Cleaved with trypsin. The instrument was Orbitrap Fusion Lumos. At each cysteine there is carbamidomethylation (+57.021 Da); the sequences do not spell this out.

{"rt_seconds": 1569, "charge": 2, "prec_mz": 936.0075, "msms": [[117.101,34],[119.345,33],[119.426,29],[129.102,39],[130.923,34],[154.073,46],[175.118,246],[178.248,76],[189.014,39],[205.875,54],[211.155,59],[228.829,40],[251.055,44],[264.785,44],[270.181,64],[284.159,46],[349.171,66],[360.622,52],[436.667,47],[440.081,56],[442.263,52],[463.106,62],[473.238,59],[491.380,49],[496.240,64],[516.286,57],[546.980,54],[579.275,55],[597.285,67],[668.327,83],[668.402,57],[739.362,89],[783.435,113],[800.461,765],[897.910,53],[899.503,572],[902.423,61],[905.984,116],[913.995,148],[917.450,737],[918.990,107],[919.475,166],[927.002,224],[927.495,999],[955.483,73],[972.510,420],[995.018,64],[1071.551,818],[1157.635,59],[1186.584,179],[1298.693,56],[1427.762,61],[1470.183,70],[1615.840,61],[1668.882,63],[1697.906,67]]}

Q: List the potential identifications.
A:
- RVTSIKDGDNVIGNQVR (0.99)

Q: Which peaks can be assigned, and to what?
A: y1+ = 175.118, y4+ = 516.286, y8+ = 899.503, y10+ = 1071.551, y11+ = 1186.584, y13+ = 1427.762, y15+ = 1615.840, b7+ = 800.461, b9+ = 972.510, b12+ = 1298.693, b6-NH3+ = 668.402, b7-NH3+ = 783.435, b9-NH3+ = 955.483, parent-H2O++ = 927.002, parent-NH3++ = 927.495, int VIG = 270.181